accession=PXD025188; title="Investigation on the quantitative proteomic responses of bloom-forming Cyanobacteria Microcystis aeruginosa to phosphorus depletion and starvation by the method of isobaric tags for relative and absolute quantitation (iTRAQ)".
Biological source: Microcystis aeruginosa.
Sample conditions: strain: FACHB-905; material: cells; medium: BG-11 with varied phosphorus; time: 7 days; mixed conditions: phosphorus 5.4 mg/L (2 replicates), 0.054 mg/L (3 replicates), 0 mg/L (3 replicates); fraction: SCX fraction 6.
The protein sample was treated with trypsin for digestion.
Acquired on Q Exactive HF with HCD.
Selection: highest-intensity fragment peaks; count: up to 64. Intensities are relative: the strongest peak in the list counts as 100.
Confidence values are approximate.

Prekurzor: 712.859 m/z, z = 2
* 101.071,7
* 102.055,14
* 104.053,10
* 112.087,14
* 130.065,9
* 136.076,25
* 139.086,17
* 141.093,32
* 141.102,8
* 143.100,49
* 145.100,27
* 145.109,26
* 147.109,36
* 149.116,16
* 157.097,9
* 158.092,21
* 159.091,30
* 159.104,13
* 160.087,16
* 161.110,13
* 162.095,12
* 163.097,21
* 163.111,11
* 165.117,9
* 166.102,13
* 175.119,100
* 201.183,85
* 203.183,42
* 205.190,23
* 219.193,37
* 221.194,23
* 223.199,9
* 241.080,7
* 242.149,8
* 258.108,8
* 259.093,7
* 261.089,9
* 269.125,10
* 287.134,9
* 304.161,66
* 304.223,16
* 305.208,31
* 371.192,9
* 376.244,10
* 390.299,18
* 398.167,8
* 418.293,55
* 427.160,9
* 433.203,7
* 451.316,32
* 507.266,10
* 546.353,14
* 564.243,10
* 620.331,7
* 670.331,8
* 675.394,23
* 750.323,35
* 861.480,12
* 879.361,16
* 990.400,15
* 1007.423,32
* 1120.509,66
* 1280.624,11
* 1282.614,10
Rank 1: [iTRAQ8plex]-IQEWMEER, 99%
Modifications: an iTRAQ 8-plex tag on the N-terminus | Formula: C55[13C]7H97N16[15N]O19S | Theoretical neutral mass: 1423.7073 Da | Protein: Asparaginase (MAE_16860, B0JVH4) | Residues: 144-151 | Species: Microcystis aeruginosa | Neutral mass: 1423.703 Da | Order not shown by the fragments: none
Annotated peaks:
| m/z | ion |
|---|---|
| 101.071 | imm Q |
| 102.055 | imm E |
| 104.053 | imm M |
| 112.087 | imm R-NH3 |
| 158.092 | y1-NH3 |
| 159.091 | imm W |
| 175.119 | y1 |
| 287.134 | y2-NH3 |
| 304.161 | y2 |
| 390.299 | a1 |
| 418.293 | b1 |
| 433.203 | y3 |
| 546.353 | b2 |
| 564.243 | y4 |
| 675.394 | b3 |
| 750.323 | y5 |
| 861.480 | b4 |
| 879.361 | y6 |
| 990.400 | y7-NH3 |
| 1007.423 | y7 |